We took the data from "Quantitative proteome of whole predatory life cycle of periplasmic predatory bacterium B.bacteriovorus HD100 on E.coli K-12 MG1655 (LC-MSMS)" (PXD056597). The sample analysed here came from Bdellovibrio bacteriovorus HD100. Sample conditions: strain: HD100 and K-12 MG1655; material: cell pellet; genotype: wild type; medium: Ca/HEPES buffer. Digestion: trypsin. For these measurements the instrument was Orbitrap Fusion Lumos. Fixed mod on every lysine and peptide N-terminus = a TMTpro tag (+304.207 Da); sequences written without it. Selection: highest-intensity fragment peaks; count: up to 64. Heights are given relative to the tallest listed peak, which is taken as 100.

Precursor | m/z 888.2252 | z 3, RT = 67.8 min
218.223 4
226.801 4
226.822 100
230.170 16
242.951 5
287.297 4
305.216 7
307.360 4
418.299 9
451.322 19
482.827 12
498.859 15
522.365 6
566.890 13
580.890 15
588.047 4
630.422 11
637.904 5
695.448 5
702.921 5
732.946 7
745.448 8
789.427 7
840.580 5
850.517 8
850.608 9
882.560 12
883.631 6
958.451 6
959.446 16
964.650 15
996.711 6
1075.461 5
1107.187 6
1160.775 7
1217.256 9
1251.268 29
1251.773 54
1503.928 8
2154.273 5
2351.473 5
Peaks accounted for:
451.322 y1
883.631 y2
996.711 y3
498.859 y3^2+
637.904 y5^2+
418.299 b1
850.608 b2
964.650 b3
482.827 b3^2+
1160.775 b5
580.890 b5^2+
630.422 b6^2+
882.560 p-NH3^3+
305.216 tag ion
Best hit: IKNPVVEYDLKK, probability 0.99
Modified residues: only the fixed ones
Share of listed intensity explained: 30%
Backbone bonds with an ion: 9 of 11
Protein: Uncharacterized protein (Bd0498, Q6MQH0)
Taxon: Bdellovibrio bacteriovorus